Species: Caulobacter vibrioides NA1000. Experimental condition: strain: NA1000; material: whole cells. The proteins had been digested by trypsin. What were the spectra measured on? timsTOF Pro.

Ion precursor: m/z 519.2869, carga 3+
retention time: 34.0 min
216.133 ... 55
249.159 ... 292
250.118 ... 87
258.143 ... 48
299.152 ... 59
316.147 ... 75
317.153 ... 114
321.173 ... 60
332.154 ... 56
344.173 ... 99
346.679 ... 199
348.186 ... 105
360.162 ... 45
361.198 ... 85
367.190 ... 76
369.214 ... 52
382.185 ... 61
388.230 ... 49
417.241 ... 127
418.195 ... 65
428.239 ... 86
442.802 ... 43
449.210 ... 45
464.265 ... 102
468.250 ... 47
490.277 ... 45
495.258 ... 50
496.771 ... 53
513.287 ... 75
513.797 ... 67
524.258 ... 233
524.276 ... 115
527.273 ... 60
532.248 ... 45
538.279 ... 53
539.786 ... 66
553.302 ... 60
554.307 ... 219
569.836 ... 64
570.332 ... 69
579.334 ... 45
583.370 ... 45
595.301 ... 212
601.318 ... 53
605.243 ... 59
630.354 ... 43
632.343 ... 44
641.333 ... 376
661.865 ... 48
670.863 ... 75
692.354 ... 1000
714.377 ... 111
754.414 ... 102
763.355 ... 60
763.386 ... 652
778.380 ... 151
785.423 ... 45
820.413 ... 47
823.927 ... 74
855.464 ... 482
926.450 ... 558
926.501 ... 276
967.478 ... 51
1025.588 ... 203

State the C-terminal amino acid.
It is arginine (R).

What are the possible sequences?
SKSDIVATLSHEIR (0.99)

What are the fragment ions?
216.133	b2
321.173	y5^2+
417.241	y3
418.195	b4
428.239	y7^2+
490.277	y13^3+
513.287	y9^2+
554.307	y4
569.836	y10^2+
630.354	b6
641.333	y5
661.865	y12-H2O^2+
670.863	y12^2+
754.414	y6
855.464	y7
926.501	y8
1025.588	y9
Probable co-eluting peptide: IYAPAYWR, charge 2, m/z 520.27; its peaks: y2 361.198, y3 524.258, y4 595.301, y5 692.354, y6 763.386, y7 926.450